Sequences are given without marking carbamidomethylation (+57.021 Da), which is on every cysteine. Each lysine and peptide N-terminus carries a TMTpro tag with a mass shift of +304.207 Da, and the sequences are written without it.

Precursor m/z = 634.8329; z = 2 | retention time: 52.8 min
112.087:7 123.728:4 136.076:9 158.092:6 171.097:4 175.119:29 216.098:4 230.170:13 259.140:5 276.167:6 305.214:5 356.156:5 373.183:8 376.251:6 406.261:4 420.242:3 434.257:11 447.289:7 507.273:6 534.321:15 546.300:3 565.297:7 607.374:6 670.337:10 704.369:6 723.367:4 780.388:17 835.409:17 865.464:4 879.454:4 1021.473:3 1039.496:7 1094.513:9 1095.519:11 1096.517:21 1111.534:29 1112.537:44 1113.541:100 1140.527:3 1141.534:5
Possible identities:
- EMASGVNTR 99%
Mods: only the fixed ones; Mass error: -0.2 ppm; Share of listed intensity explained: 30%; Cleavages seen: 7 of 8; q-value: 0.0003; Protein's organism: Homo sapiens; Order taken from the database: A3-S4
Ion assignments: 112.087 (imm R-NH3), 158.092 (y1-NH3), 175.119 (y1), 216.098 (internal-ASG), 259.140 (y2-NH3), 276.167 (y2), 305.214 (tag ion), 373.183 (y3-NH3), 406.261 (a1), 434.257 (b1), 546.300 (y5), 565.297 (b2), 704.369 (y7), 723.367 (b4), 780.388 (b5), 835.409 (y8), 879.454 (b6)

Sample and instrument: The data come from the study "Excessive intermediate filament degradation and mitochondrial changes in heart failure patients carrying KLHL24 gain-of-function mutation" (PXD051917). Taxon: Homo sapiens. The digesting enzyme was trypsin. Measured on Orbitrap Exploris 480 (HCD).